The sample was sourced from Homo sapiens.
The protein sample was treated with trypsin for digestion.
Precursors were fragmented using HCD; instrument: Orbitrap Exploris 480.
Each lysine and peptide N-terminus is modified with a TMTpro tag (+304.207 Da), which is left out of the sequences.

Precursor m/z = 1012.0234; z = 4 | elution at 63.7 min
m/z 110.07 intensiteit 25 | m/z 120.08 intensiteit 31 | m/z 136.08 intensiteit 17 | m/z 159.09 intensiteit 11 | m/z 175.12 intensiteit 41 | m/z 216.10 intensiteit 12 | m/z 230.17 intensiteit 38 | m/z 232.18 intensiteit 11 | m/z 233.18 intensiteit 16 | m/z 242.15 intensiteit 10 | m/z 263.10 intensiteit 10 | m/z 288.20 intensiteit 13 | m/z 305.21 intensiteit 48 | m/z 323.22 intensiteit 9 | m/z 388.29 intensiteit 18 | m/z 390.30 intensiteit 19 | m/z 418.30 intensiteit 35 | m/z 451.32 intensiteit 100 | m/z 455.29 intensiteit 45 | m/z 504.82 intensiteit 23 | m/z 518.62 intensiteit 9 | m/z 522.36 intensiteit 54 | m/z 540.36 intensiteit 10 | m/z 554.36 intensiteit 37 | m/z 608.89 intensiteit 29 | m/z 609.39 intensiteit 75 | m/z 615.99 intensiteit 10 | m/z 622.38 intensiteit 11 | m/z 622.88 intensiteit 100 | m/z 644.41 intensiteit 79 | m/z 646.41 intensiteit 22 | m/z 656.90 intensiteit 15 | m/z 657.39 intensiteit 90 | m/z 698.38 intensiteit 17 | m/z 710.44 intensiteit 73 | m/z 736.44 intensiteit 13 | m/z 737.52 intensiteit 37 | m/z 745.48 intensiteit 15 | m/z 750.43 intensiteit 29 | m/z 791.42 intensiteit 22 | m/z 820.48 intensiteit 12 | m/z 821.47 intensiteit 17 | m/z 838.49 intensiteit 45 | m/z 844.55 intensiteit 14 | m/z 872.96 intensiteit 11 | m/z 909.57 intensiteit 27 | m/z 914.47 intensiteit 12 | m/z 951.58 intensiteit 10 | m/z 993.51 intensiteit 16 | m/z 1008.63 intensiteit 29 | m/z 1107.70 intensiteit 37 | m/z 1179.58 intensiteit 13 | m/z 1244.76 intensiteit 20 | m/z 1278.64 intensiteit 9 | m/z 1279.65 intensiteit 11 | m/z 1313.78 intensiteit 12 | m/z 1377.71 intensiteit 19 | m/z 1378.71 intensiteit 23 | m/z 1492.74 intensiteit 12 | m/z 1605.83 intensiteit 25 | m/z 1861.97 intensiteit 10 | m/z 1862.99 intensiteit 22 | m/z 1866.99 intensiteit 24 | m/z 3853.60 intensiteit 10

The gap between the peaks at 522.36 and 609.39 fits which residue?
The residue matching the gap of 87.03 is serine (S), residue mass 87.03.

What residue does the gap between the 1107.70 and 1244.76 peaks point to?
It works out to 137.06, which fits histidine (H) (residue mass 137.06).

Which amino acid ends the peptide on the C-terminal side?
K, that is, lysine.

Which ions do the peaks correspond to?
451.32 -> y1+, 522.36 -> y2+, 609.39 -> y3+, 710.44 -> y4+, 838.49 -> y5+, 951.58 -> y6+, 737.52 -> b1+, 909.57 -> b3+, 455.29 -> b3++, 1008.63 -> b4+, 504.82 -> b4++, 1107.70 -> b5+, 554.36 -> b5++, 1244.76 -> b6+, 622.88 -> b6++, 698.38 -> b7++, 791.42 -> b8++, 872.96 -> b9++, 615.99 -> b10+++, 820.48 -> y5-H2O+, 821.47 -> y5-NH3+, 914.47 -> b10-H2O++, 993.51 -> b12-H2O++, 216.10 -> int TN, 242.15 -> int LQ, 263.10 -> int FD, 110.07 -> imm(H), 120.08 -> imm(F), 136.08 -> imm(Y), 159.09 -> imm(W), 305.21 -> cleaved tag

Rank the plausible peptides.
KGDVVHC(triox)WYTGTLQDGTVFDTNIQTSAK (probable, 90%)

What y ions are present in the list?
y1, y2, y3, y4, y5 and y6.

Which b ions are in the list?
b1, b3, b4, b5, b6, b7, b8, b9 and b10.